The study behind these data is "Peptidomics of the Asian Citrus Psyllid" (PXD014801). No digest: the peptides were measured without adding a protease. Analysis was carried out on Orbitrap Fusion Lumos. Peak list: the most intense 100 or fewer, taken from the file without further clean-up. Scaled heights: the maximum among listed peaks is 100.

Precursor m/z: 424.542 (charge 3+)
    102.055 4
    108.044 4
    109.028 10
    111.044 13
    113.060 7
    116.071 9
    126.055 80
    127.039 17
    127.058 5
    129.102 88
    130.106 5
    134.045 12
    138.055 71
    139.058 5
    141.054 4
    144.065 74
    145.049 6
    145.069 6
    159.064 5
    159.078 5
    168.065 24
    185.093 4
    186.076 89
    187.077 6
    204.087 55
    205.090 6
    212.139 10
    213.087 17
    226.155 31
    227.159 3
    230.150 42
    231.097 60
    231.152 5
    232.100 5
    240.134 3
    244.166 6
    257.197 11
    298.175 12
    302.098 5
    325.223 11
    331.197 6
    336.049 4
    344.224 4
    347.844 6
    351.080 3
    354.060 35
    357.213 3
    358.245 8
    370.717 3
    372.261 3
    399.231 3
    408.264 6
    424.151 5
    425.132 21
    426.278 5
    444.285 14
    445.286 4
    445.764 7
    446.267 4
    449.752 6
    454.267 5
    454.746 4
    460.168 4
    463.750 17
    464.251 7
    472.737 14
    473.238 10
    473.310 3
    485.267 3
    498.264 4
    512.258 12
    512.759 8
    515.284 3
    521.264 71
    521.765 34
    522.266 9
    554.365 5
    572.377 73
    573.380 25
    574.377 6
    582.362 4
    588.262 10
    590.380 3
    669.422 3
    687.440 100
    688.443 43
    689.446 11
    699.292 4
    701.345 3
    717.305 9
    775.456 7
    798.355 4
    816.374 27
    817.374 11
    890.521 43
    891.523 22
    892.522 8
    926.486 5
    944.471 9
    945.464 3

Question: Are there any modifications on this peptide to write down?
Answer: No, nothing to report.

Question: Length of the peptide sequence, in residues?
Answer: Residues: 12.

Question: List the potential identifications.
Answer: {"PKVEKSAGEDPD": "very high, 99%"}

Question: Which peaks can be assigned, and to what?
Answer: imm(E) = 102.055, y1 = 134.045, y2-H2O = 213.087, b2 = 226.155, b2 isotope = 227.159, y2 = 231.097, y2 isotope = 232.100, b3 = 325.223, b7++ = 370.717, b8++ = 399.231, b4 = 454.267, b9-H2O++ = 454.746, b9++ = 463.750, b9++ isotope = 464.251, b10-H2O++ = 512.258, b10-H2O++ isotope = 512.759, b10++ = 521.264, b10++ isotope = 521.765, b10++ 2nd isotope = 522.266, a5 = 554.365, b5 = 582.362, b9 = 926.486

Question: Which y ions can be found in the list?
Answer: y1 and y2.

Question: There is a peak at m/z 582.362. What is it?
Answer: mz=582.362; ion=b5; description=the first 5 residues (PKVEK), charge 1+

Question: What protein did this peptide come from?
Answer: Myosin heavy chain, muscle-like isoform X2 (LOC103524328, A0A3Q0JLG5), residues 2 to 13.

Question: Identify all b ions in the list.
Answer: b2, b3, b4, b5, b7, b8, b9 and b10.